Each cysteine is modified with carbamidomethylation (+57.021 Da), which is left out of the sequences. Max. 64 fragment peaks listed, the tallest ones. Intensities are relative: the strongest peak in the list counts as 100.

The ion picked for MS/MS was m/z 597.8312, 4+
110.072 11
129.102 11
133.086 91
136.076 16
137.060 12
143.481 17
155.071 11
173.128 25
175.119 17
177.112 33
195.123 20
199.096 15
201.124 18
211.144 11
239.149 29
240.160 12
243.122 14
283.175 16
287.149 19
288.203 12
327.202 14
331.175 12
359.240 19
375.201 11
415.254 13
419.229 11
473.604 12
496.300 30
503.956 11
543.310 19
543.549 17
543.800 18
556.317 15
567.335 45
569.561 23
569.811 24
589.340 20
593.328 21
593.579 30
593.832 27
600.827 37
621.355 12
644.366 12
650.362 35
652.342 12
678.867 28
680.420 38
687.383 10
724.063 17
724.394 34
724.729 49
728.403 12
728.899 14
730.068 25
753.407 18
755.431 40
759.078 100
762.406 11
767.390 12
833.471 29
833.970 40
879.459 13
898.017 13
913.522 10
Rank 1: KLSQEHK[Formyl]PLVDYNKLAHALR [70%]; KLS[Formyl]QEHKPLVDYNKLAHALR [15%]; K[Formyl]LSQEHKPLVDYNKLAHALR [5%]
The site of the modification is ambiguous.
Protein match: Zinc finger protein sdc-3 (sdc-3, P34706)
Location: 1879-1898
Taxon: Caenorhabditis elegans
Neutral mass: 2387.296 Da
Interpreted peaks (top candidate):
- 110.072: imm(H)
- 136.076: imm(Y)
- 175.119: y1
- 288.203: y2
- 359.240: y3
- 496.300: y4
- 503.956: y13³⁺
- 543.310: y9²⁺
- 567.335: y5
- 593.328: precursor-H2O⁴⁺
- 593.579: precursor-NH3⁴⁺
- 593.832: precursor-NH3⁴⁺+i
- 600.827: y10²⁺
- 650.362: y11²⁺
- 680.420: y6
- 687.383: y17³⁺
- 755.431: y13²⁺
- 833.471: y14²⁺
- 833.970: y14²⁺+i
- 879.459: b7

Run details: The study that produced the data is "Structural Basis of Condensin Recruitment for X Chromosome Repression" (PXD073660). Organism: Caenorhabditis elegans. The sample: treatment: BS3 cross-linking; dose: 0.5 mM BS3; extract: in-gel trypsin digest of cross-linked bands. The digesting enzyme was trypsin. Instrument for these spectra: Orbitrap Ascend.